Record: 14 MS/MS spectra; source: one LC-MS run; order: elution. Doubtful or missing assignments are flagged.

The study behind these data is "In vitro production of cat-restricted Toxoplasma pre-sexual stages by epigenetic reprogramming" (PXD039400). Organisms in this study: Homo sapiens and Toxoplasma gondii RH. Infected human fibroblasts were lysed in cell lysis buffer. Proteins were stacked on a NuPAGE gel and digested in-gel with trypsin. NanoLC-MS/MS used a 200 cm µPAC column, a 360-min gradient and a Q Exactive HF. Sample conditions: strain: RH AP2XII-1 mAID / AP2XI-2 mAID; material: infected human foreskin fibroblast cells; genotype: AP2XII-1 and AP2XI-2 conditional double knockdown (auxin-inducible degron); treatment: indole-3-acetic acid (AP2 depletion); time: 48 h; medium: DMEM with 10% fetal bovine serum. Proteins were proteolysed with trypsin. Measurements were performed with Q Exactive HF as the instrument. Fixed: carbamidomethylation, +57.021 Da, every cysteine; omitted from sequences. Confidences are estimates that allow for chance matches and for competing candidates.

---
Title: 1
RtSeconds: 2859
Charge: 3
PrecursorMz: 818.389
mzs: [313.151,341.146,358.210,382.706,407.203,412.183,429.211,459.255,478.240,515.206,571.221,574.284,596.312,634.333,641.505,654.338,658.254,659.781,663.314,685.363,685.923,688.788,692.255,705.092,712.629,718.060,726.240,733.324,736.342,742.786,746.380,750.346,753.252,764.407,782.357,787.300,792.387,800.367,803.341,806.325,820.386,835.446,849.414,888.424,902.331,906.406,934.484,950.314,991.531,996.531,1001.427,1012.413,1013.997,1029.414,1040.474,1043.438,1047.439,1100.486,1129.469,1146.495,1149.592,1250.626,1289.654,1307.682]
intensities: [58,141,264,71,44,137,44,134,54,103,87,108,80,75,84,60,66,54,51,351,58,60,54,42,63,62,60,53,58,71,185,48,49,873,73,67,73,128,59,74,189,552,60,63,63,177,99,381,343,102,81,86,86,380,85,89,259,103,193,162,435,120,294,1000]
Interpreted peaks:
mz,ion
358.210,y4
459.255,y5 +T
596.312,y6 +H
764.407,y8 +PA
382.706,y8(2+)
835.446,y9 +A
991.531,y11 +GV
1149.592,y13 +GT
1250.626,y14 +T
1307.682,y15 +G
654.338,y15(2+)
429.211,b5
1146.495,b11
746.380,y8-H2O
1289.654,y15-H2O
341.146,b4-NH3
412.183,b5-NH3
571.221,b6-H2O
658.254,b7-H2O
787.300,b8-H2O
902.331,b9-NH3
1029.414,b10-H2O
1129.469,b11-NH3
313.151,int TPGG
407.203,int PAHT
Potential peptides:
* QGTAACSENQVGTGTGVAPAHTPGGK | very likely
PTMs: only the fixed ones | Explained intensity: 60%

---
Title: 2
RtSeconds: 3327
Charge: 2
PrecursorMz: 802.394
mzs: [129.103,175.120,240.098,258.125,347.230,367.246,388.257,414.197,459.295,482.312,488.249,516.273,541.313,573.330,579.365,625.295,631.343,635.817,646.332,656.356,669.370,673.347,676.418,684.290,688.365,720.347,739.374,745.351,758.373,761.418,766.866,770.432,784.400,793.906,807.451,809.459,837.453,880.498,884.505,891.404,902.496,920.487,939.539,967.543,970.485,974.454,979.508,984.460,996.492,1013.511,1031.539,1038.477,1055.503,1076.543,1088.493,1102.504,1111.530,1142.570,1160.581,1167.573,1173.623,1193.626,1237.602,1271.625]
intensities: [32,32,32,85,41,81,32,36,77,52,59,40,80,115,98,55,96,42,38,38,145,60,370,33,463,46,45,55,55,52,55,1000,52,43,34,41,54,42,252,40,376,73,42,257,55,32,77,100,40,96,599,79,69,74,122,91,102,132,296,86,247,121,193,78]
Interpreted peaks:
mz,ion
388.257,y3 +LQK
459.295,y4 +A
631.343,y6 +GD
688.365,y7 +G
902.496,y9 +TL
1031.539,y10 +E
516.273,y10(2+)
1160.581,y11 +E
129.103,y1-H2O
1142.570,y11-H2O
1271.625,y12-NH3
635.817,y12-H2O(2+)
684.290,b6-H2O
Potential peptides:
* VSEQEETLGGDALQK | near certain
PTMs: none | Explained intensity: 30% | Protein: U3 small nucleolar RNA-associated protein 18 (BN1205_062420, B9Q6Q1)

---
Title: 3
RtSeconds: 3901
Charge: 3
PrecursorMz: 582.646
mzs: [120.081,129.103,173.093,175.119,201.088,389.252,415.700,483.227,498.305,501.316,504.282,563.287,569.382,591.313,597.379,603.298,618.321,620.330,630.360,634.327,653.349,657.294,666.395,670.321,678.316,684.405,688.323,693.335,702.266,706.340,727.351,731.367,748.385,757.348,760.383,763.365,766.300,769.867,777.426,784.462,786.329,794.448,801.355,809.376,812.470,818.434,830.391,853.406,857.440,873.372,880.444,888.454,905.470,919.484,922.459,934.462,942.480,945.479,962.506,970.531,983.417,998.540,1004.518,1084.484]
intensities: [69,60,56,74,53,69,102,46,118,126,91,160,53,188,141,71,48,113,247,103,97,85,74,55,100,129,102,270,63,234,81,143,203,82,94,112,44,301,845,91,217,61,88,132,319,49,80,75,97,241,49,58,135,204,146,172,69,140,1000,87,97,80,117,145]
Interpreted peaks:
mz,ion
620.330,y5
748.385,y6 +Q
934.462,y7 +W
498.305,b4
597.379,b5 +V
684.405,b6 +S
812.470,b7 +Q
998.540,b8 +W
129.103,y1-H2O
603.298,y5-NH3
731.367,y6-NH3
666.395,b6-H2O
794.448,b7-H2O
569.382,a5
Potential peptides:
* IRDLVSQWQDKETK | very likely
PTMs: none | Explained intensity: 19%
Another precursor seems to contribute: AEGQFENIVR/2 at m/z 581.80, with y1 175.119, b2 201.088, y4 501.316, y5 630.360, y6 777.426, y8 962.506

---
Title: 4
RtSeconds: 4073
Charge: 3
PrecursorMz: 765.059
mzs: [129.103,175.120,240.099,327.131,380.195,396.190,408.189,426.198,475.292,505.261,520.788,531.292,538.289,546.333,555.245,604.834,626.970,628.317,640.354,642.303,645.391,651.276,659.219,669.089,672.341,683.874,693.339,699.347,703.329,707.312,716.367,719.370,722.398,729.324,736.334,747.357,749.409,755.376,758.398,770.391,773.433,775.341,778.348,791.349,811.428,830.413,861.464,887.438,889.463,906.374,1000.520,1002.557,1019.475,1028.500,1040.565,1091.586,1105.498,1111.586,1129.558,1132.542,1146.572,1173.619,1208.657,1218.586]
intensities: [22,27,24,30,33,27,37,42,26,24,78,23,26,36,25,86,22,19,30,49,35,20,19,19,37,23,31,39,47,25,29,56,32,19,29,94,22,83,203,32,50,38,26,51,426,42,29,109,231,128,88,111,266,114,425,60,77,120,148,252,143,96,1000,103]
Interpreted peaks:
mz,ion
175.120,y1 +R
758.398,y7
1040.565,y10 +PGK
520.788,y10(2+)
1208.657,y12 +PA
604.834,y12(2+)
640.354,y13(2+) +A
683.874,y14(2+) +S
811.428,y17(2+) +PSA
240.099,b2-H2O
327.131,b3-H2O
426.198,b4-H2O
555.245,b5-H2O
887.438,b19-NH3(2+)
Potential peptides:
* EQSVEVPSASAPAPGKPTGWAAR | very likely
PTMs: none | Explained intensity: 44% | Protein: MIF4G domain-containing protein (BN1205_016290, B9Q5H6)

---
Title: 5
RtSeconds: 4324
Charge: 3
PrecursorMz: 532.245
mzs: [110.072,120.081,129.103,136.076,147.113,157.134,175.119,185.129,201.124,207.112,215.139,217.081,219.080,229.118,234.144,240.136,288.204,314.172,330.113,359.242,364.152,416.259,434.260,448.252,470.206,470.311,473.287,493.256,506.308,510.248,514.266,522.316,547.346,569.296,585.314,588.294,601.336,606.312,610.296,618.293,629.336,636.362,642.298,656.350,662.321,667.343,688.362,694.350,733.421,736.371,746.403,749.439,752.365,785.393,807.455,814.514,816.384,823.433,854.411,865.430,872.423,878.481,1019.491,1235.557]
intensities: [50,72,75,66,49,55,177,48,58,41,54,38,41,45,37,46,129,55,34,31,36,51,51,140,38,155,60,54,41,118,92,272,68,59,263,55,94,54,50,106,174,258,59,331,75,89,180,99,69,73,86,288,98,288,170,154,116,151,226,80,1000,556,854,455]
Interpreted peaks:
mz,ion
175.119,y1 +R
448.252,y4 +SVS
585.314,y5 +H
656.350,y6 +A
785.393,y7 +E
872.423,y8 +S
1019.491,y9 +F
510.248,y9(2+)
1235.557,y11 +SE
618.293,y11(2+)
229.118,b2 +ID
854.411,y8-H2O
201.124,a2
217.081,int SE
219.080,int MS
364.152,int SEF
110.072,imm. H
120.081,imm. F
Potential peptides:
* IDMSEFSEAHSVSR | near certain
PTMs: none | Explained intensity: 48%

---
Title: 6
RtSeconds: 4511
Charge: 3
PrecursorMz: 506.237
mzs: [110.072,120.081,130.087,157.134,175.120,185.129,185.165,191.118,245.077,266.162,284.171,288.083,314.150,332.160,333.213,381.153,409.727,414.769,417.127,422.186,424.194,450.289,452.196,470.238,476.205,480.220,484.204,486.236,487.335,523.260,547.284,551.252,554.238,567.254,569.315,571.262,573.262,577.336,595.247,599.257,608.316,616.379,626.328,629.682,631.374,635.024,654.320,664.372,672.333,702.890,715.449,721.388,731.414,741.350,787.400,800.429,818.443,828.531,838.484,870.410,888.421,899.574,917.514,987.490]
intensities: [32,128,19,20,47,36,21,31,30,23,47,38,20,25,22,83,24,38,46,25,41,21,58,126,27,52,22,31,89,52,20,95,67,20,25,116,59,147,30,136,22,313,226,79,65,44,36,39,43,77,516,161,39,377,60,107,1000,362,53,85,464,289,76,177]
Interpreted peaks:
mz,ion
284.171,y2 +HK
470.238,y4 +GE
569.315,y5 +V
626.328,y6 +G
741.350,y7 +D
888.421,y8 +F
987.490,y9 +V
288.083,b3 +DGD
417.127,b4 +E
130.087,y1-NH3
266.162,y2-H2O
608.316,y6-H2O
870.410,y8-H2O
110.072,imm. H
120.081,imm. F
Potential peptides:
* DGDEIVFDGVGEHK | near certain
PTMs: none | Explained intensity: 27% | Protein: Putative DnaJ protein (TGRH88_071680, A0A7J6K2C6)
Another precursor seems to contribute: FADQHVPGSPFSVK/3 at m/z 505.93, with y3 333.213, y5 577.336, b5 599.257, y6 664.372, y7 721.388, y8 818.443, y9 917.514

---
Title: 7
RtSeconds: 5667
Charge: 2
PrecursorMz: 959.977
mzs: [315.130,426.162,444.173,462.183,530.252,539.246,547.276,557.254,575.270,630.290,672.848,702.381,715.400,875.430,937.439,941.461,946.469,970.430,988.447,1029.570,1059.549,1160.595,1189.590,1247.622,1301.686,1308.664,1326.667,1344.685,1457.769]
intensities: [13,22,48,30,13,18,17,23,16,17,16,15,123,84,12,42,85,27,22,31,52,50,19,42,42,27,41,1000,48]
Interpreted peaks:
mz,ion
715.400,y7
875.430,y8 +C
946.469,y9 +A
1059.549,y10 +L
1160.595,y11 +T
1247.622,y12 +S
1344.685,y13 +P
672.848,y13(2+)
1457.769,y14 +I
462.183,b5
575.270,b6 +I
1326.667,y13-H2O
315.130,b4-H2O
444.173,b5-H2O
557.254,b6-H2O
547.276,a6
630.290,int PSTLAC
Potential peptides:
* SSGTEIPSTLACPSSSPLK | very likely
PTMs: only the fixed ones | Explained intensity: 85% | Protein: Rhoptry protein ROP15 (BN1205_009170, B9QHX6)

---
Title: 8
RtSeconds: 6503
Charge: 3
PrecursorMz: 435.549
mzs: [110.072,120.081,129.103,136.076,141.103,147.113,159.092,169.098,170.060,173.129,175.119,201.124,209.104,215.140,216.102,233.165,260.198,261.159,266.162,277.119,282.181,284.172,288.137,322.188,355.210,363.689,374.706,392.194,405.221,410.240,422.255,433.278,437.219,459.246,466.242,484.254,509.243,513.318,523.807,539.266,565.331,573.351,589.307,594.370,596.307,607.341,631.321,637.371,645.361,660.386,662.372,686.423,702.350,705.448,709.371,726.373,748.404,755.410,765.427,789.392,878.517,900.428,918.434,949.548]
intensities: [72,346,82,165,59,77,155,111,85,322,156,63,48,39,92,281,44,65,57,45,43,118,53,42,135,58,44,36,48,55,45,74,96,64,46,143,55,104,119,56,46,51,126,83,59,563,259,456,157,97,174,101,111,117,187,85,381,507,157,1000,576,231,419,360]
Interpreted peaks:
mz,ion
147.113,y1 +K
284.172,y2 +H
355.210,y3 +A
484.254,y4 +E
631.321,y5 +F
789.392,y7 +SA
918.434,y8 +E
201.124,b2 +SL
129.103,y1-H2O
266.162,y2-H2O
466.242,y4-H2O
900.428,y8-H2O
173.129,a2
110.072,imm. H
120.081,imm. F
159.092,imm. W
Potential peptides:
* SLWESAFEAHK | near certain
PTMs: none | Explained intensity: 35%

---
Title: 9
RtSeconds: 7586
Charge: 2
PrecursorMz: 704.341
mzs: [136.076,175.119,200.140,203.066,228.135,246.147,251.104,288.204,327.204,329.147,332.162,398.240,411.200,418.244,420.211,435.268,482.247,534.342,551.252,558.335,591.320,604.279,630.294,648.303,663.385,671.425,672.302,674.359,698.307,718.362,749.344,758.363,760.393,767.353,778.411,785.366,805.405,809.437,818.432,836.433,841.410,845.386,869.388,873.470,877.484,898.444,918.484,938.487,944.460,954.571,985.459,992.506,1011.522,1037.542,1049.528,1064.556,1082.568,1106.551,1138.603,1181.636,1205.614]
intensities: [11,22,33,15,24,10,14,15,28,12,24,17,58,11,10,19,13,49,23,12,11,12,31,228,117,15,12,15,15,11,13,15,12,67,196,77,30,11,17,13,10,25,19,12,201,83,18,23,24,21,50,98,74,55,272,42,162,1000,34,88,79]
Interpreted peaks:
mz,ion
175.119,y1 +R
288.204,y2 +L
534.342,y4 +FV
663.385,y5 +E
778.411,y6 +D
877.484,y7 +V
992.506,y8 +D
1049.528,y9 +G
1106.551,y10 +G
1205.614,y11 +V
203.066,b2 +SD
760.393,y6-H2O
329.147,int DVGG
Potential peptides:
* SDVGGDVDEFVLR | near certain
PTMs: none | Explained intensity: 56% | Protein: Myosin heavy chain, putative (BN1205_040020, B9QL03)
Another precursor seems to contribute: NLVALIHPMDGTK/2 at m/z 704.89, with b2 228.135, b3 327.204, b4 398.240, y4 420.211, y5 551.252, y6 648.303, y7 785.366, y8 898.444, y10 1082.568, y11 1181.636

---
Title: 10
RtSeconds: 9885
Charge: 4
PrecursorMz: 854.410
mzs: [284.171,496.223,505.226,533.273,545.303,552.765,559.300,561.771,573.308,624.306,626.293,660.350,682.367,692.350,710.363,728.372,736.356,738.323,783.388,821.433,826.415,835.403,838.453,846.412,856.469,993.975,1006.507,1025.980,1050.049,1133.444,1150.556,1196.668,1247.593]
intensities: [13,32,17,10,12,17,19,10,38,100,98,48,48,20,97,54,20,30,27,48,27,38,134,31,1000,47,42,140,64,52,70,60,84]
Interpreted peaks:
mz,ion
738.323,y6
1025.980,y18(2+)
505.226,b9(2+)
561.771,b10(2+) +L
626.293,b11(2+) +E
993.975,y18-CH4SO(2+)
496.223,b9-H2O(2+)
552.765,b10-H2O(2+)
Potential peptides:
* HDAAQHTFTLEIPEGGFPEKETQIM(ox)VGCQK | toss-up

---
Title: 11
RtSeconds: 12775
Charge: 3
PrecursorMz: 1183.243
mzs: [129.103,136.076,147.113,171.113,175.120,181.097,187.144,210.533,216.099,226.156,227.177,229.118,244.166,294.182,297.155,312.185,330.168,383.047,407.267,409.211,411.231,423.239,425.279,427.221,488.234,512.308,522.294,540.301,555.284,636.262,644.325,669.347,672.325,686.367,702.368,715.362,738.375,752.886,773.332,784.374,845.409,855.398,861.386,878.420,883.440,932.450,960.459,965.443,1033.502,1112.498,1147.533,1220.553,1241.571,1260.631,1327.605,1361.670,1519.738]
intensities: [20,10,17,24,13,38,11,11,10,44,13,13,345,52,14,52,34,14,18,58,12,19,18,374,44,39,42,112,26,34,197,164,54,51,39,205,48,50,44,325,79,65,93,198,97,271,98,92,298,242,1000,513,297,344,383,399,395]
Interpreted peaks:
mz,ion
147.113,y1 +K
244.166,y2 +P
488.234,y4 +ED
644.325,y6 +GV
715.362,y7 +A
878.420,y8 +Y
1241.571,y11 +EYA
861.386,y15(2+)
1112.498,y20(2+)
227.177,b2 +LL
425.279,b4 +PT
129.103,y1-H2O
226.156,y2-H2O
407.267,b4-H2O
330.168,int TLD
427.221,int PTLD
540.301,int PTLDL
669.347,int PTLDLE
136.076,imm. Y
Potential peptides:
* LLPTLDLEDVNTAQTTTHIDDEYAYAGVEDPK | very likely
PTMs: none | Explained intensity: 32% | Protein: Brix domain containing protein (BN1205_094460, B6KAA6)
Another precursor seems to contribute: AAAETSENEHECELDTELSATLNTSSTSFTFR/3 at m/z 1183.53, with y1 175.120, y3 423.239, y8 932.450, y9 1033.502, y10 1147.533, y12 1361.670, y14 1519.738

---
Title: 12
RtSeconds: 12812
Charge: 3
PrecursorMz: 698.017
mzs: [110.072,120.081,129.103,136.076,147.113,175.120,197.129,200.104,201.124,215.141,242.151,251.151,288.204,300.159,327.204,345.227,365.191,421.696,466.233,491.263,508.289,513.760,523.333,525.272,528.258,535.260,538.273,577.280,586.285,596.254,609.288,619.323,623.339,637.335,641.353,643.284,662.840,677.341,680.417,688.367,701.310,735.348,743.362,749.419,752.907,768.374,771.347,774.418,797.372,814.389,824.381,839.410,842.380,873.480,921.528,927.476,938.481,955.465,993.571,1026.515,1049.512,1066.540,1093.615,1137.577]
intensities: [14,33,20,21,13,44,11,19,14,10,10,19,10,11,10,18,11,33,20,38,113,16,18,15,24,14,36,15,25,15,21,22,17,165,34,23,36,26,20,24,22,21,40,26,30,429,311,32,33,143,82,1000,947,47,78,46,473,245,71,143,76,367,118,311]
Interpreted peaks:
mz,ion
175.120,y1 +R
288.204,y2 +L
345.227,y3 +G
508.289,y4 +Y
637.335,y5 +E
768.374,y6 +M
839.410,y7 +A
938.481,y8 +V
1066.540,y9 +Q
1137.577,y10 +A
251.151,b2 +LH
365.191,b3 +N
528.258,b4 +Y
643.284,b5 +D
771.347,b7 +GA
842.380,b8 +A
421.696,b8(2+)
955.465,b9 +I
1026.515,b10 +A
513.760,b10(2+)
662.840,b13(2+) +QVA
491.263,y4-NH3
619.323,y5-H2O
1049.512,y9-NH3
824.381,b8-H2O
814.389,a8
927.476,a9
200.104,int AQ
327.204,int AAIA
110.072,imm. H
136.076,imm. Y
Potential peptides:
* LHNYDGAAIAQVAMEYGLR | near certain
PTMs: none | Explained intensity: 85% | Protein: Clathrin heavy chain (BN1205_084360, B9PTE8)

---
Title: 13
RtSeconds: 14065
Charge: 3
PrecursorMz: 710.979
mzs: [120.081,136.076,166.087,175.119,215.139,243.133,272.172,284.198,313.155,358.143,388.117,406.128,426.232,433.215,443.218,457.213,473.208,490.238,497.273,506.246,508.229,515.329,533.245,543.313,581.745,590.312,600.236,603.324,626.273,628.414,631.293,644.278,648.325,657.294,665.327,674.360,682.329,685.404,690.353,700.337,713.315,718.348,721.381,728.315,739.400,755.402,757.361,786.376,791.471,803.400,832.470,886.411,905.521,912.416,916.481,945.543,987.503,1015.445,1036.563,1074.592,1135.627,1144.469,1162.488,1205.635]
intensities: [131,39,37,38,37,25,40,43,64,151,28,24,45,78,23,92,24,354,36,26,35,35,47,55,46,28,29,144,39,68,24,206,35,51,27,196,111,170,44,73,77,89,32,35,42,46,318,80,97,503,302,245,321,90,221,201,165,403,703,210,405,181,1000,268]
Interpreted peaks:
mz,ion
166.087,y1 +F
313.155,y2 +F
644.278,b5
757.361,b6 +I
886.411,b7 +E
1015.445,b8 +E
508.229,b8(2+)
1162.488,b9 +M(ox)
581.745,b9(2+)
626.273,b5-H2O
1144.469,b9-H2O
358.143,int PME
388.117,int EEM(ox)-H2O
406.128,int EEM(ox)
457.213,int PMEV
657.294,int PMEVAE
120.081,imm. F
136.076,imm. Y
Potential peptides:
* HYNTQIEEM(ox)PMEVAEFF | very likely
PTMs: oxidation on M9 | Explained intensity: 35% | Protein: RNA helicase (BN1205_001330, A0A0F7VFL4)

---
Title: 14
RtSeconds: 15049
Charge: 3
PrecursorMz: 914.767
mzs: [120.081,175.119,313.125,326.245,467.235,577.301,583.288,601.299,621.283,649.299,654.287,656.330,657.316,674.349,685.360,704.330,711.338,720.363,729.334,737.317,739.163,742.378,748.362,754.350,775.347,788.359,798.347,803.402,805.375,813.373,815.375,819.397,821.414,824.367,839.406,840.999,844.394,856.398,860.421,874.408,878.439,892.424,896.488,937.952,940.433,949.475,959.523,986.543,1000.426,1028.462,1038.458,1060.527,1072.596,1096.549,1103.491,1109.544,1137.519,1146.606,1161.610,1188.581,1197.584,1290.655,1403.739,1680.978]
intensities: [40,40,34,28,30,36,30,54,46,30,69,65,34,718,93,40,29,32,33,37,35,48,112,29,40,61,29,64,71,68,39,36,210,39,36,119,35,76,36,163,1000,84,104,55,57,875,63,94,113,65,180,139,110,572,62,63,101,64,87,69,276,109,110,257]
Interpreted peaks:
mz,ion
175.119,y1 +R
577.301,y5
674.349,y6 +P
821.414,y7 +F
878.439,y8 +G
949.475,y9 +A
1096.549,y10 +F
1197.584,y11 +T
601.299,b6
748.362,b7 +F
805.375,b8 +G
892.424,b9 +S
1060.527,b11 +PA
1188.581,b12 +Q
656.330,y6-H2O
657.316,y6-NH3
803.402,y7-H2O
860.421,y8-H2O
583.288,b6-H2O
874.408,b9-H2O
649.299,int PEAFFG
120.081,imm. F
Potential peptides:
* VGPEAFFGSPAQGANDTFAGFPSLSDR | near certain
PTMs: none | Explained intensity: 62% | Protein: Leucine rich repeat protein (BN1205_097430, B6K924)
Another precursor seems to contribute: VLLVLETTPLYLDNPK/2 at m/z 914.53, with b3 326.245, y8 959.523, y10 1161.610, y11 1290.655, y12 1403.739